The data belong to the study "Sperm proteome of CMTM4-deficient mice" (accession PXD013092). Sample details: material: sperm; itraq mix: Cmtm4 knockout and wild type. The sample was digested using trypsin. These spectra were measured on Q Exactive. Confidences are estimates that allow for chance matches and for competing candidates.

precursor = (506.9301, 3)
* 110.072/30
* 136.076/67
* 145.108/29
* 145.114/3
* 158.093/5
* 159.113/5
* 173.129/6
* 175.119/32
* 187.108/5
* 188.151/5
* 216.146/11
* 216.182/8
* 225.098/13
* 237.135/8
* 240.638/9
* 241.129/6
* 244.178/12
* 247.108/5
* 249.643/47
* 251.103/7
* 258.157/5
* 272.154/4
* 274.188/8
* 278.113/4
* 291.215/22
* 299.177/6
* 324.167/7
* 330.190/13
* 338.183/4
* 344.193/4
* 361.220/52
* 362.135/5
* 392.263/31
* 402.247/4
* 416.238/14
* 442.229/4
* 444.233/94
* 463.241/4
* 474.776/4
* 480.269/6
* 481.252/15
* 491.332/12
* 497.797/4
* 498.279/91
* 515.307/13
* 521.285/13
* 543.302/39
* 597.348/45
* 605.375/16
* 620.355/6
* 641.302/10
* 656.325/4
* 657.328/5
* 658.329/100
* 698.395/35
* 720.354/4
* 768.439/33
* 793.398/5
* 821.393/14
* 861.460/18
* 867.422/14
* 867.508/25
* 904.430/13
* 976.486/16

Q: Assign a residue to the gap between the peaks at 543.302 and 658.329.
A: The spacing of 115.027 matches aspartate (D), whose residue mass is 115.027.

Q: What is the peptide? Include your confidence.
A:
  [iTRAQ4plex]-ANNVDYTVHSVR: confident

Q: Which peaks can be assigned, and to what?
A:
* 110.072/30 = imm(H)
* 136.076/67 = imm(Y)
* 145.108/29 = whole tag
* 145.114/3 = ?
* 158.093/5 = y1-NH3
* 159.113/5 = int SV-CO
* 173.129/6 = ?
* 175.119/32 = y1
* 187.108/5 = int SV
* 188.151/5 = a1
* 216.146/11 = b1
* 216.182/8 = ?
* 225.098/13 = int HS
* 237.135/8 = int VH
* 240.638/9 = y4-H2O²⁺
* 241.129/6 = y4-NH3²⁺
* 244.178/12 = ?
* 247.108/5 = ?
* 249.643/47 = y4²⁺
* 251.103/7 = ?
* 258.157/5 = ?
* 272.154/4 = ?
* 274.188/8 = y2
* 278.113/4 = ?
* 291.215/22 = ?
* 299.177/6 = y5²⁺
* 324.167/7 = int VHS
* 330.190/13 = b2
* 338.183/4 = int TVH
* 344.193/4 = y3-NH3
* 361.220/52 = y3
* 362.135/5 = ?
* 392.263/31 = ?
* 402.247/4 = ?
* 416.238/14 = a3
* 442.229/4 = ?
* 444.233/94 = b3
* 463.241/4 = ?
* 474.776/4 = ?
* 480.269/6 = y4-H2O
* 481.252/15 = y4-NH3
* 491.332/12 = ?
* 497.797/4 = ?
* 498.279/91 = y4
* 515.307/13 = a4
* 521.285/13 = ?
* 543.302/39 = b4
* 597.348/45 = y5
* 605.375/16 = ?
* 620.355/6 = ?
* 641.302/10 = b5-NH3
* 656.325/4 = ?
* 657.328/5 = ?
* 658.329/100 = b5
* 698.395/35 = y6
* 720.354/4 = ?
* 768.439/33 = ?
* 793.398/5 = a6
* 821.393/14 = b6
* 861.460/18 = y7
* 867.422/14 = ?
* 867.508/25 = ?
* 904.430/13 = b7-H2O
* 976.486/16 = y8

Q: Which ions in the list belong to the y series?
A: y1, y2, y3, y4, y5, y6, y7 and y8.

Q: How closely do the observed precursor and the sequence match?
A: Theoretical m/z = 506.9309, thus error = -1.6 ppm.

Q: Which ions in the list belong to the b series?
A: b1, b2, b3, b4, b5 and b6.

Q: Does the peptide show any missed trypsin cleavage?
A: None.